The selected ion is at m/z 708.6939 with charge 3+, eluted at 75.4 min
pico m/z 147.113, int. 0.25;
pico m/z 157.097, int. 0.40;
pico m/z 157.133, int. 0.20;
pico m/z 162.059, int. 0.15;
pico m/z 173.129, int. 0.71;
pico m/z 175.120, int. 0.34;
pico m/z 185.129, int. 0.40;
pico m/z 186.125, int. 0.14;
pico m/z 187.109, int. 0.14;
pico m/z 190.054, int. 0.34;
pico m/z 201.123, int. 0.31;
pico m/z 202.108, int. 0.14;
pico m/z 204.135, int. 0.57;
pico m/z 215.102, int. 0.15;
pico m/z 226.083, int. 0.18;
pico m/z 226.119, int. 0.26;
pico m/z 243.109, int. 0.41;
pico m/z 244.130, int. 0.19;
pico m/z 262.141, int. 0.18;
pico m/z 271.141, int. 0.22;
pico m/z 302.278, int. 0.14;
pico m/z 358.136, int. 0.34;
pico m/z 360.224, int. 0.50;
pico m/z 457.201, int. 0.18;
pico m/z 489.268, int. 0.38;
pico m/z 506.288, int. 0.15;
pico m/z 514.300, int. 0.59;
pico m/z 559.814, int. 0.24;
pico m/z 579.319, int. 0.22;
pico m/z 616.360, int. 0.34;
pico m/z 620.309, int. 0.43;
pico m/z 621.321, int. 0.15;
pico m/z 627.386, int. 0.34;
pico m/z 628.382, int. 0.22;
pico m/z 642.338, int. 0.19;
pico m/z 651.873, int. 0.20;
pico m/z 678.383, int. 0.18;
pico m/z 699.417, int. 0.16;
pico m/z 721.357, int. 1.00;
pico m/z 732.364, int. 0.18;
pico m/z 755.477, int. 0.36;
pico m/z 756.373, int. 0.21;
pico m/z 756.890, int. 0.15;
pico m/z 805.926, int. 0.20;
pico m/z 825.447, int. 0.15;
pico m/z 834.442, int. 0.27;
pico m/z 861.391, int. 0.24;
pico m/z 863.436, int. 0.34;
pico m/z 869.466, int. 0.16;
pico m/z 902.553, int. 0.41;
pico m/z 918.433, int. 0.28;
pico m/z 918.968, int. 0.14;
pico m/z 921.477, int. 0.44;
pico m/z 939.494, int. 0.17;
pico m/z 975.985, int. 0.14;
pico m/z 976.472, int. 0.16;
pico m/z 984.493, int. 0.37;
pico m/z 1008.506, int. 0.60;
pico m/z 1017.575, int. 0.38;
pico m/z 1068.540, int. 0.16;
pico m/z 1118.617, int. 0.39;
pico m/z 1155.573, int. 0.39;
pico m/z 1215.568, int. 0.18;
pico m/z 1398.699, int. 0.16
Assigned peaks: 147.113 y1, 204.135 y2, 360.224 y4, 489.268 y5, 620.309 y6, 721.357 y7, 834.442 y8, 921.477 y9, 1008.506 y10, 1155.573 y11, 642.338 y12++, 1398.699 y13, 805.926 y15++, 863.436 y16++, 984.493 y18++, 157.097 b2, 271.141 b3, 186.125 y2-H2O, 187.109 y2-NH3, 975.985 y18-NH3++, 358.136 internal-NQD, 457.201 internal-VNQD
Best match: GVNQDVLDKFSSLTMEGVGK (very high)
PTMs: none
Formula: C91H150N24O32S
Monoisotopic mass: 2123.0569 Da
Bonds covered: 16 of 19
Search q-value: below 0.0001
Protein: Similar to Chalcone Isomerase (CHI, D7G2G9)

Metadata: Material from Ectocarpus siliculosus was analysed. Conditions of this sample: strain: Ec32; material: histones from isolated nuclei; extract: acid-extracted histones, SDS-PAGE gel band, protease digest. Protein cleavage by trypsin. These are HCD spectra acquired on Q Exactive HF-X.